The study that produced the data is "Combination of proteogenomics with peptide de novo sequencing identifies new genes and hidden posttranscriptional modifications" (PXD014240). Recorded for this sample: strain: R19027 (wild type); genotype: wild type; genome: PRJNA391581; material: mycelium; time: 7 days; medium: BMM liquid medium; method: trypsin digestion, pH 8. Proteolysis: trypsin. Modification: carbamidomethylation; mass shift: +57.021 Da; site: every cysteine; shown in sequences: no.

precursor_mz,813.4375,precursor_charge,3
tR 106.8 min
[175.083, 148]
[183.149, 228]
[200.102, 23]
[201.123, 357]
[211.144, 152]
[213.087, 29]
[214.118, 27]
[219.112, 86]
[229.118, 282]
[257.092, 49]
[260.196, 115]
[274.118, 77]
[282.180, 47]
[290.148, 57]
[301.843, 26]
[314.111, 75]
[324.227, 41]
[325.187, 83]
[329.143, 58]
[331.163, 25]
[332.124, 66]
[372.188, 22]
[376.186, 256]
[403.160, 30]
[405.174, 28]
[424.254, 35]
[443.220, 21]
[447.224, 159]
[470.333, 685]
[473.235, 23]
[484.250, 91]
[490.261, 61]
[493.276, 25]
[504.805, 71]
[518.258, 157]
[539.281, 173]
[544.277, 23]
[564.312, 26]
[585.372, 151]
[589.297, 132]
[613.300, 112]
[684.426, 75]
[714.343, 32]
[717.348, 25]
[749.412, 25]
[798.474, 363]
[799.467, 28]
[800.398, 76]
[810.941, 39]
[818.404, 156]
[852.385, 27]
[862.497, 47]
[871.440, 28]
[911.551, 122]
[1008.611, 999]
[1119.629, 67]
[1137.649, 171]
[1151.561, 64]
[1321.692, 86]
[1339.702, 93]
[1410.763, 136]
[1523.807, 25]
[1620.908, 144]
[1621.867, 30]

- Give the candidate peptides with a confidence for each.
  DIFAAAQTPIAW(+15.99)EPINVDPILK (confidence 90%)

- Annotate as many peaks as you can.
  1008.611: y9+ | 470.333: y4+ | 798.474: y7+ | 201.123: a2+ | 229.118: b2+ | 376.186: b3+ | 183.149: internal PI-CO | 539.281: internal PINVD | 1137.649: y10+ | 447.224: b4+ | 518.258: b5+ | 818.404: b8+ | 211.144: internal PI | 585.372: y5+ | 1620.908: y14+ | 1410.763: y12+ | 589.297: b6+ | 911.551: y8+ | 260.196: y2+ | 613.300: internal PIAW(+15.99)E | 1339.702: y11+ | 219.112: internal FA | 1321.692: y11-H2O+ | 325.187: internal PIN | 274.118: internal AW(+15.99) | 800.398: b8-H2O+ | 314.111: internal W(+15.99)E-H2O | 684.426: y6+ | 504.805: y9++ | 1119.629: y10-H2O+ | 332.124: internal W(+15.99)E | 329.143: internal NVD | 290.148: internal FAA | 282.180: internal PIA | 324.227: internal PIL | 810.941: y14++ | 424.254: internal PINV | 403.160: internal AW(+15.99)E | 213.087: internal DP | 214.118: internal NV | 717.348: b7+ | 200.102: internal AQ | 372.188: internal AAQT

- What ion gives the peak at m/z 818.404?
  m/z 818.404 is assigned as b8+, that is, the first 8 residues (DIFAAAQT), charge 1+.

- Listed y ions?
  y2, y4, y5, y6, y7, y8, y9, y10, y11, y12 and y14.